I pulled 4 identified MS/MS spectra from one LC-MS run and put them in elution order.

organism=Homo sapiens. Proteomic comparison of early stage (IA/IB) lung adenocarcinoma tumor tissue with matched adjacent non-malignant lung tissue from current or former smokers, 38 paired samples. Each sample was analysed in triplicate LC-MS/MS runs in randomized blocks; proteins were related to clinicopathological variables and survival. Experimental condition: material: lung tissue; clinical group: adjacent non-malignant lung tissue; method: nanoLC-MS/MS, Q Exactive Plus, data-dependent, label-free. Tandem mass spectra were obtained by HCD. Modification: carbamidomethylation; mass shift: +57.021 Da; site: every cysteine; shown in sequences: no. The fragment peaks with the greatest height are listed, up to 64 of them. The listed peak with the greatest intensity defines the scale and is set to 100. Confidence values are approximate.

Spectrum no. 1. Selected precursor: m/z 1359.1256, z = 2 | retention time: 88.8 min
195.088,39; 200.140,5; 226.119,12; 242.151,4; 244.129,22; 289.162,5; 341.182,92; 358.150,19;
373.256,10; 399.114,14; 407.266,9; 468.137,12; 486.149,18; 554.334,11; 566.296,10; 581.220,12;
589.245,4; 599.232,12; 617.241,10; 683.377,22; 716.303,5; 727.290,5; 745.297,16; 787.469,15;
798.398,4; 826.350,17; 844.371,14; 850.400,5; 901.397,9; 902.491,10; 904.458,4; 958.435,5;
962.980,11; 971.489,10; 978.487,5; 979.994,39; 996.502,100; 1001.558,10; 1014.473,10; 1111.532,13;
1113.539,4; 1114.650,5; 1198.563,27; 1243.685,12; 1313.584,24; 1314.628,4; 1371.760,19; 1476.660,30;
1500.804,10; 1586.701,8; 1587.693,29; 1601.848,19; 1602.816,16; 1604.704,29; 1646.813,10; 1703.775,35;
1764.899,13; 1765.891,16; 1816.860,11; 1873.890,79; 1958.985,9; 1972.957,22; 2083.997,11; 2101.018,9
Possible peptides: {"EDGDSIQVGLVQYN(deam)SDPTDEFFLK": "firm"}
Interpreted peaks:
195.088,39 <none>; 200.140,5 <none>; 226.119,12 <none>; 242.151,4 <internal IQ>; 244.129,22 <none>; 289.162,5 <none>; 341.182,92 <none>; 358.150,19 <none>;
373.256,10 <none>; 399.114,14 <b4-H2O>; 407.266,9 <y3>; 468.137,12 <none>; 486.149,18 <b5-H2O>; 554.334,11 <y4>; 566.296,10 <none>; 581.220,12 <none>;
589.245,4 <a6>; 599.232,12 <b6-H2O>; 617.241,10 <b6>; 683.377,22 <y5>; 716.303,5 <none>; 727.290,5 <b7-H2O>; 745.297,16 <b7>; 787.469,15 <none>;
798.398,4 <y6>; 826.350,17 <b8-H2O>; 844.371,14 <b8>; 850.400,5 <none>; 901.397,9 <b9>; 902.491,10 <none>; 904.458,4 <none>; 958.435,5 <none>;
962.980,11 <none>; 971.489,10 <none>; 978.487,5 <y8-H2O>; 979.994,39 <none>; 996.502,100 <y8>; 1001.558,10 <none>; 1014.473,10 <b10>; 1111.532,13 <y9>;
1113.539,4 <b11>; 1114.650,5 <none>; 1198.563,27 <y10>; 1243.685,12 <none>; 1313.584,24 <y11>; 1314.628,4 <none>; 1371.760,19 <none>; 1476.660,30 <y12>;
1500.804,10 <none>; 1586.701,8 <y13-H2O>; 1587.693,29 <y13-NH3>; 1601.848,19 <none>; 1602.816,16 <none>; 1604.704,29 <y13>; 1646.813,10 <none>; 1703.775,35 <y14>;
1764.899,13 <none>; 1765.891,16 <none>; 1816.860,11 <y15>; 1873.890,79 <y16>; 1958.985,9 <none>; 1972.957,22 <y17>; 2083.997,11 <y18-NH3>; 2101.018,9 <y18>

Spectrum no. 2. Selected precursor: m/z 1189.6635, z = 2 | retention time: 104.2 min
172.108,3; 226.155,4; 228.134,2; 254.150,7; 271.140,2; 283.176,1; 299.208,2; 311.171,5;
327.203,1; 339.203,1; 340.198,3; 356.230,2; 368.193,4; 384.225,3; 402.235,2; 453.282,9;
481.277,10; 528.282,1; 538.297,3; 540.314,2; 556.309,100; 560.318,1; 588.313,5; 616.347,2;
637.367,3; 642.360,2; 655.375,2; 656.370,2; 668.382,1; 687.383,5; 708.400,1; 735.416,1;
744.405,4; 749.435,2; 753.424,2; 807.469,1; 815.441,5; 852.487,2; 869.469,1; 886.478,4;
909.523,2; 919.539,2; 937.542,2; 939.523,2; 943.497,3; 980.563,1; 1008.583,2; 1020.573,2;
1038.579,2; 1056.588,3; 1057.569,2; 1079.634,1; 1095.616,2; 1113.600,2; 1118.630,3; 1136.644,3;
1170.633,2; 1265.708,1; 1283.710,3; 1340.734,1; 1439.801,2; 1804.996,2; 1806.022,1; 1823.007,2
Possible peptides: {"AAQFGLVGAAGLGGLGVGGLGVPGVGGLG": "firm"}
Interpreted peaks:
172.108,3 <none>; 226.155,4 <none>; 228.134,2 <y3-H2O>; 254.150,7 <internal GVP>; 271.140,2 <b3>; 283.176,1 <none>; 299.208,2 <none>; 311.171,5 <internal GVPG>;
327.203,1 <internal GLVG>; 339.203,1 <none>; 340.198,3 <none>; 356.230,2 <none>; 368.193,4 <internal PGVGG>; 384.225,3 <none>; 402.235,2 <y5>; 453.282,9 <none>;
481.277,10 <internal PGVGGL>; 528.282,1 <none>; 538.297,3 <none>; 540.314,2 <none>; 556.309,100 <y7>; 560.318,1 <a6>; 588.313,5 <b6>; 616.347,2 <none>;
637.367,3 <none>; 642.360,2 <none>; 655.375,2 <y8>; 656.370,2 <none>; 668.382,1 <none>; 687.383,5 <b7>; 708.400,1 <none>; 735.416,1 <none>;
744.405,4 <b8>; 749.435,2 <none>; 753.424,2 <none>; 807.469,1 <none>; 815.441,5 <b9>; 852.487,2 <none>; 869.469,1 <none>; 886.478,4 <b10>;
909.523,2 <none>; 919.539,2 <none>; 937.542,2 <none>; 939.523,2 <y12>; 943.497,3 <b11>; 980.563,1 <none>; 1008.583,2 <none>; 1020.573,2 <none>;
1038.579,2 <none>; 1056.588,3 <b12>; 1057.569,2 <none>; 1079.634,1 <none>; 1095.616,2 <y14>; 1113.600,2 <b13>; 1118.630,3 <none>; 1136.644,3 <none>;
1170.633,2 <b14>; 1265.708,1 <y16>; 1283.710,3 <b15>; 1340.734,1 <b16>; 1439.801,2 <b17>; 1804.996,2 <b22-H2O>; 1806.022,1 <none>; 1823.007,2 <b22>

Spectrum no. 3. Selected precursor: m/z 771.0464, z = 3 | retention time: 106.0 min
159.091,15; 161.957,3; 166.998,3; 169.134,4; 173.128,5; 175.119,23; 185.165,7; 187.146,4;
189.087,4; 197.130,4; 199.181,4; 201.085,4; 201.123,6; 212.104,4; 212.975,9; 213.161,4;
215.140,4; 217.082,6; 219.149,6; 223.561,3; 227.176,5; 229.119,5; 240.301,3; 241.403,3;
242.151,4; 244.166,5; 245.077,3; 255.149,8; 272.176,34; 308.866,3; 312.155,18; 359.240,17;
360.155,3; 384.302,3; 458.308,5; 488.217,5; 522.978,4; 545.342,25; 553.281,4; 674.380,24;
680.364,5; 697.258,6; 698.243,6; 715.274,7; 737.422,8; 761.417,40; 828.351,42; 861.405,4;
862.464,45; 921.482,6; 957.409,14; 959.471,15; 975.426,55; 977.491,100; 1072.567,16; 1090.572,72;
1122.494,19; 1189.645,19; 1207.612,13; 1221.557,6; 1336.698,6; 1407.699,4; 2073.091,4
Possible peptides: {"QDCPVDLFFVLDTSESVALR": "firm"}
Interpreted peaks:
159.091,15 <none>; 161.957,3 <none>; 166.998,3 <none>; 169.134,4 <internal PV-CO>; 173.128,5 <none>; 175.119,23 <y1>; 185.165,7 <internal VL-CO>; 187.146,4 <none>;
189.087,4 <internal TS>; 197.130,4 <internal PV>; 199.181,4 <none>; 201.085,4 <none>; 201.123,6 <internal DL-CO>; 212.104,4 <none>; 212.975,9 <none>; 213.161,4 <internal VL>;
215.140,4 <none>; 217.082,6 <internal DT>; 219.149,6 <none>; 223.561,3 <none>; 227.176,5 <none>; 229.119,5 <internal DL>; 240.301,3 <none>; 241.403,3 <none>;
242.151,4 <none>; 244.166,5 <none>; 245.077,3 <none>; 255.149,8 <none>; 272.176,34 <none>; 308.866,3 <none>; 312.155,18 <internal PVD>; 359.240,17 <y3>;
360.155,3 <none>; 384.302,3 <none>; 458.308,5 <y4>; 488.217,5 <none>; 522.978,4 <none>; 545.342,25 <y5>; 553.281,4 <none>; 674.380,24 <y6>;
680.364,5 <none>; 697.258,6 <b6-H2O>; 698.243,6 <b6-NH3>; 715.274,7 <b6>; 737.422,8 <none>; 761.417,40 <y7>; 828.351,42 <b7>; 861.405,4 <none>;
862.464,45 <y8>; 921.482,6 <none>; 957.409,14 <b8-H2O>; 959.471,15 <y9-H2O>; 975.426,55 <b8>; 977.491,100 <y9>; 1072.567,16 <y10-H2O>; 1090.572,72 <y10>;
1122.494,19 <b9>; 1189.645,19 <y11>; 1207.612,13 <none>; 1221.557,6 <b10>; 1336.698,6 <y12>; 1407.699,4 <none>; 2073.091,4 <none>

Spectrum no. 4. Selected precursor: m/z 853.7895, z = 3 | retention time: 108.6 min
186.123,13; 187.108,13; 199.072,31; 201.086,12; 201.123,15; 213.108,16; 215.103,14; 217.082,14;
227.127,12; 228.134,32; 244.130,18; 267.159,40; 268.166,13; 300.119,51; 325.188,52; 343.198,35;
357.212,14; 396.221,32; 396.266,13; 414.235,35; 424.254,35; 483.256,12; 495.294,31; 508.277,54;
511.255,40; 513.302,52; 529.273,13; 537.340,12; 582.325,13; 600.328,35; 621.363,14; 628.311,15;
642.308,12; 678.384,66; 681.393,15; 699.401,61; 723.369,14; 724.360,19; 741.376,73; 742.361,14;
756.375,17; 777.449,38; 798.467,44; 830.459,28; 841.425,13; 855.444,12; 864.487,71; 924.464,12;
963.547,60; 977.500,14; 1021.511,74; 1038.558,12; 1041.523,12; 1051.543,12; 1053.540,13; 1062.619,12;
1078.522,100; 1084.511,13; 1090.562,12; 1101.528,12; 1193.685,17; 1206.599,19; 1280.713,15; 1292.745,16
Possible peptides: {"DTTPLNVLCSPGIQVVSVGIKDVF selected as M+1": "good"}
Interpreted peaks:
186.123,13 <none>; 187.108,13 <none>; 199.072,31 <b2-H2O>; 201.086,12 <none>; 201.123,15 <none>; 213.108,16 <none>; 215.103,14 <none>; 217.082,14 <b2>;
227.127,12 <none>; 228.134,32 <none>; 244.130,18 <internal SVG>; 267.159,40 <none>; 268.166,13 <internal PGI>; 300.119,51 <b3-H2O>; 325.188,52 <internal PLN>; 343.198,35 <internal KDV>;
357.212,14 <internal IKD>; 396.221,32 <internal PGIQ>; 396.266,13 <none>; 414.235,35 <internal QVVS>; 424.254,35 <internal PLNV>; 483.256,12 <none>; 495.294,31 <internal PGIQV>; 508.277,54 <y4>;
511.255,40 <none>; 513.302,52 <none>; 529.273,13 <none>; 537.340,12 <internal PLNVL>; 582.325,13 <none>; 600.328,35 <none>; 621.363,14 <y5>; 628.311,15 <none>;
642.308,12 <b6>; 678.384,66 <y6>; 681.393,15 <none>; 699.401,61 <none>; 723.369,14 <b7-H2O>; 724.360,19 <b7-NH3>; 741.376,73 <b7>; 742.361,14 <none>;
756.375,17 <none>; 777.449,38 <y7>; 798.467,44 <none>; 830.459,28 <none>; 841.425,13 <none>; 855.444,12 <none>; 864.487,71 <y8>; 924.464,12 <none>;
963.547,60 <y9>; 977.500,14 <none>; 1021.511,74 <none>; 1038.558,12 <none>; 1041.523,12 <none>; 1051.543,12 <none>; 1053.540,13 <none>; 1062.619,12 <y10>;
1078.522,100 <none>; 1084.511,13 <b10-NH3>; 1090.562,12 <none>; 1101.528,12 <b10>; 1193.685,17 <none>; 1206.599,19 <none>; 1280.713,15 <none>; 1292.745,16 <none>